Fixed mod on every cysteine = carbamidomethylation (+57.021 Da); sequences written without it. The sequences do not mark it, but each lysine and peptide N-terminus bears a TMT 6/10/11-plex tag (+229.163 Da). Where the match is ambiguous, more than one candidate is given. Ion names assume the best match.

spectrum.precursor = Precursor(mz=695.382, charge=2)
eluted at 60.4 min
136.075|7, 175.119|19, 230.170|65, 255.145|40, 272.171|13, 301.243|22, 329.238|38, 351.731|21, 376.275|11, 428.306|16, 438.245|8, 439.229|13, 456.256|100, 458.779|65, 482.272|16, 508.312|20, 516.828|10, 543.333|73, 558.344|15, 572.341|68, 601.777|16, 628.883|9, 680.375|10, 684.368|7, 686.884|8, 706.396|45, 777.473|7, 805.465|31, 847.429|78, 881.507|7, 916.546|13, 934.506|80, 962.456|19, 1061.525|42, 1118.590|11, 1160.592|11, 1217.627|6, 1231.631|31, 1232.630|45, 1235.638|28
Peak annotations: 175.119 (y1+), 272.171 (y2+), 456.256 (y4+), 684.368 (y6+), 847.429 (y7+), 962.456 (y8+), 1061.525 (y9+), 329.238 (b1+), 428.306 (b2+), 543.333 (b3+), 706.396 (b4+), 805.465 (b5+), 934.506 (b6+), 1118.590 (b8+), 255.145 (y2-NH3+), 438.245 (y4-H2O+), 439.229 (y4-NH3+), 301.243 (a1+), 777.473 (a5+), 136.075 (imm Y), 230.170 (intact tag)
Call: VVDYVEPSPR [high, 99%]
Calculated mass: 1388.7503 Da | Matched intensity: 64% | Source protein: thioredoxin-disulfide reductase (NADPH) (TXNRD2, A0ABI7ZIH2) | Location: 69-78 | Species: Felis catus

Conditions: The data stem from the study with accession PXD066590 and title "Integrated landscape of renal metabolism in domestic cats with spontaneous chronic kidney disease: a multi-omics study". Source species: Felis catus. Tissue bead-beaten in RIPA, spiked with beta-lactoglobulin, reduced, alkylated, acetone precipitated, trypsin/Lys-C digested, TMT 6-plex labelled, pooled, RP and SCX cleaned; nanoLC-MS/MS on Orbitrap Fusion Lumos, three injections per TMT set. The sample: material: kidney cortex. The protease used was trypsin. Tandem mass spectra were obtained on Orbitrap Fusion Lumos.